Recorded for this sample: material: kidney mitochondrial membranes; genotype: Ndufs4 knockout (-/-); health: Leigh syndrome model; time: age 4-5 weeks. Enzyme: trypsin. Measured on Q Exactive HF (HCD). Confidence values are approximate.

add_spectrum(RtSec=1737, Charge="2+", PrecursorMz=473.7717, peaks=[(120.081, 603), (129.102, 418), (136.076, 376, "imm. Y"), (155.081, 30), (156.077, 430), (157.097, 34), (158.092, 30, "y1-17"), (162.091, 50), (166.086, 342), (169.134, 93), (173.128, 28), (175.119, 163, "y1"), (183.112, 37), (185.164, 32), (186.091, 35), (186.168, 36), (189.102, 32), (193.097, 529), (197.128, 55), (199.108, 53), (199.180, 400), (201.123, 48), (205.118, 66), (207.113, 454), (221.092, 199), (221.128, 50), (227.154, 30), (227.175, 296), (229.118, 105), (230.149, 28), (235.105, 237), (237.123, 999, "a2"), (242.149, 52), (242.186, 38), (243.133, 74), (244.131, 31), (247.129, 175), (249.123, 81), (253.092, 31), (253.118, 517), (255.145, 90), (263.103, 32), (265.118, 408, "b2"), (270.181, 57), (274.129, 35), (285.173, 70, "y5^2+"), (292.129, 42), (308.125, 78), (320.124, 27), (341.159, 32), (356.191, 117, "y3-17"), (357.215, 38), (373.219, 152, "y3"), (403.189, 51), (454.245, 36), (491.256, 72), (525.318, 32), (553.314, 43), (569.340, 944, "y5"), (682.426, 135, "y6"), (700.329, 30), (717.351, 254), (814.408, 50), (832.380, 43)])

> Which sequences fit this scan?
{"TYIPVPTR": 0.90}

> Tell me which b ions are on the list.
b2.

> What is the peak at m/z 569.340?
m/z 569.340 represents y5, namely the last 5 residues (PVPTR), charge 1+.

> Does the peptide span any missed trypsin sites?
No site was missed.